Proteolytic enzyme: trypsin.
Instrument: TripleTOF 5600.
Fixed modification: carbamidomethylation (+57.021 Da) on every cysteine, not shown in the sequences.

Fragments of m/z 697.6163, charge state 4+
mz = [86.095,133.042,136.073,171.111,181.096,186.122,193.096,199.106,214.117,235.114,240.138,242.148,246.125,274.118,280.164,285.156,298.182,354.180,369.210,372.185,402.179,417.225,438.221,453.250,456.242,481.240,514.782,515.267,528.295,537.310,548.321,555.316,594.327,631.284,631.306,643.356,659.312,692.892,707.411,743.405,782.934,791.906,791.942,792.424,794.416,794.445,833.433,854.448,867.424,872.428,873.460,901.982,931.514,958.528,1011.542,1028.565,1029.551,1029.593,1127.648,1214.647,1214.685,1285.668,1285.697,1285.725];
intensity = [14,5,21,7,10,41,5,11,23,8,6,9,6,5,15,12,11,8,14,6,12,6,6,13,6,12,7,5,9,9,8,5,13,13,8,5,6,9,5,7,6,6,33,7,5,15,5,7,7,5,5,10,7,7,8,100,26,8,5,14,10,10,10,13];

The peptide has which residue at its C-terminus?
K (lysine).

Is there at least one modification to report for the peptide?
No, there is none to report.

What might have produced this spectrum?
{"NVASVCLQIGYPTVASVPHSIINGYK": 0.99}

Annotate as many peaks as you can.
86.095 = imm(L/I); 133.042 = imm(C(cam)); 136.073 = imm(Y); 181.096 = int(PT-H2O); 186.122 = a2; 199.106 = int(PT); 214.117 = b2; 285.156 = b3; 354.180 = b4-H2O; 372.185 = b4; 402.179 = int(CLQ); 453.250 = b5-H2O; 481.240 = y4; 514.782 = y9++; 515.267 = int(CLQI); 528.295 = y15+++; 548.321 = int(PHSII); 555.316 = y10-H2O++; 594.327 = y5; 631.284 = b6; 643.356 = y12++; 692.892 = y13++; 707.411 = y6; 743.405 = y14++; 782.934 = y15-H2O++; 791.942 = y15++; 794.445 = y7; 872.428 = b8; 873.460 = y16++; 901.982 = y17++; 931.514 = y8; 958.528 = y18++; 1011.542 = y9-NH3; 1028.565 = y9; 1214.647 = y11; 1285.697 = y12

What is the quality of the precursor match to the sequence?
Taking 697.6179 as the calculated m/z, the error equals -2.3 ppm.

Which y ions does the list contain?
y4, y5, y6, y7, y8, y9, y11, y12, y13, y14, y15, y16, y17 and y18.

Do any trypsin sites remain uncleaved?
No, none.